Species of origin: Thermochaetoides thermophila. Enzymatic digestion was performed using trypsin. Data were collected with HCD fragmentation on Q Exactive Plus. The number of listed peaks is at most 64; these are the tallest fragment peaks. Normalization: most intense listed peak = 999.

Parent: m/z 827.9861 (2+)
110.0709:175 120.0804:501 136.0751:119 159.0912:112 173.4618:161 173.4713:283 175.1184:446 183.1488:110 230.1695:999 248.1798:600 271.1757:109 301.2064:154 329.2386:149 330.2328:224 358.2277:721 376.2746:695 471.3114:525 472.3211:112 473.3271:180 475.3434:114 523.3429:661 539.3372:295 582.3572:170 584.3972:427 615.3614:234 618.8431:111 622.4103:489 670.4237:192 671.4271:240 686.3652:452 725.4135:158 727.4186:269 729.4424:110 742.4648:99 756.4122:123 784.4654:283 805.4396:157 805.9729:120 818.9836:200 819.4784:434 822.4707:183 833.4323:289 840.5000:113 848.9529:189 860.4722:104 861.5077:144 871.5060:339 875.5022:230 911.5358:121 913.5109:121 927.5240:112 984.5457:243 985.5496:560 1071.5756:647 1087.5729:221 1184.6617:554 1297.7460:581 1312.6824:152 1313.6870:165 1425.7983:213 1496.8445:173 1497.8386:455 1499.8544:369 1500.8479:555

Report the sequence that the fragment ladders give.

The precursor sits at m/z 827.9861 with charge 2+, so the neutral mass is 1653.958 Da.

For the y series, read from the C-terminus and start from water plus a proton (19.018):
y1 175.1184: +156.1006 = R
y? 472.3211: +297.2027 = a gap of unknown composition
y? 670.4237: +198.1026 = a mass that would fit P + T
y? 784.4654: +114.0417 = N
y? 913.5109: +129.0455 = E
y? 984.5457: +71.0348 = A
y? 1071.5756: +87.0299 = S
y? 1184.6617: +113.0861 = L/I
y? 1297.7460: +113.0843 = L/I
Subtract the last y ion from the whole peptide (MH+): 357.22 = Q with the terminal +229.16

b series, N-terminal residue first, counted from a proton (1.007):
b1 358.2277: +357.2204 = Q with the terminal +229.16
b2 471.3114: +113.0837 = L/I
b3 584.3972: +113.0858 = L/I
b4 671.4271: +87.0299 = S
b5 742.4648: +71.0377 = A
b6 871.5060: +129.0412 = E
b7 985.5496: +114.0436 = N

Result: (+229.16)-QLLSAEN[198.1026 Da][297.2027 Da]R, incomplete where a mass is shown. I and L are not distinguished.

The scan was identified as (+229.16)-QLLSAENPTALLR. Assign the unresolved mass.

The gap of 198.1026 is PT, calculated 198.100.
The gap of 297.2027 is ALL, calculated 297.205.
Whole peptide: calculated 1653.962 Da, measured 1653.958.

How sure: near certain
Fragment matches: 230.1695: intact tag | 358.2277: b1 | 1071.5756: y10 | 1297.7460: y12 | 985.5496: b7 | 1184.6617: y11 | 471.3114: b2 | 175.1184: y1 | 819.4784: precursor-NH3(2+) | 584.3972: b3 | 871.5060: b6 | 784.4654: y7 | 984.5457: y9 | 671.4271: b4 | 330.2328: a1 | 818.9836: precursor-H2O(2+) | 670.4237: y6 | 913.5109: y8 | 472.3211: y4 | 271.1757: y2-NH3 | 742.4648: b5